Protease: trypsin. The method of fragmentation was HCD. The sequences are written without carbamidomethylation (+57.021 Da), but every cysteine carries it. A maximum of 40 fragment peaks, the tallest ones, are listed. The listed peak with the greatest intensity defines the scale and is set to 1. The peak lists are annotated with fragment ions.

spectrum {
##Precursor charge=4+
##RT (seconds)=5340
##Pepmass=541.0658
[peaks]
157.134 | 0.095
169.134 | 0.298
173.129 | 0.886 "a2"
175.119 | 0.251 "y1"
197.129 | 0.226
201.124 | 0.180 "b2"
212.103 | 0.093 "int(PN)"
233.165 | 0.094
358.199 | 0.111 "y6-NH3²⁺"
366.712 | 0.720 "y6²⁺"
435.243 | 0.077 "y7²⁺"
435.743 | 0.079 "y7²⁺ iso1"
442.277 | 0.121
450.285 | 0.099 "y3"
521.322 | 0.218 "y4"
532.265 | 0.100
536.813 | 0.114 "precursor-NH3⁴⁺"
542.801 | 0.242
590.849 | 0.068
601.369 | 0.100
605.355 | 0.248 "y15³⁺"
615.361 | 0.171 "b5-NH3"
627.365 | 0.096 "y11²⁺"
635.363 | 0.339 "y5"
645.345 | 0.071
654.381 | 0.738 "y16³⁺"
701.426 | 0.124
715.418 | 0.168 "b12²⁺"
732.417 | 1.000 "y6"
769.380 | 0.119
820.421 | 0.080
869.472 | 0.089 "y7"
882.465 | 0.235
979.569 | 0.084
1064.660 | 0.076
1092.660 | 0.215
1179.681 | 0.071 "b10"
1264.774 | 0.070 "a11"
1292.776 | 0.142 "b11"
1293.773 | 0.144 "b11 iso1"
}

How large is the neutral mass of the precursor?
By the relation M = (m/z − 1.00728) × 4, M is 2160.234 Da.

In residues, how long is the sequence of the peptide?
A total of 18 residues.

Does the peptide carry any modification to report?
The answer is no.

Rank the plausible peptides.
SLFKRLYSLALHPNAFKR [99%]

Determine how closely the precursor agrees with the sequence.
The calculated m/z comes out at 541.0653, for an error of +1.0 ppm.

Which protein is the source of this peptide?
DNA-dependent protein kinase catalytic subunit (PRKDC, P78527), residues 1058 to 1075.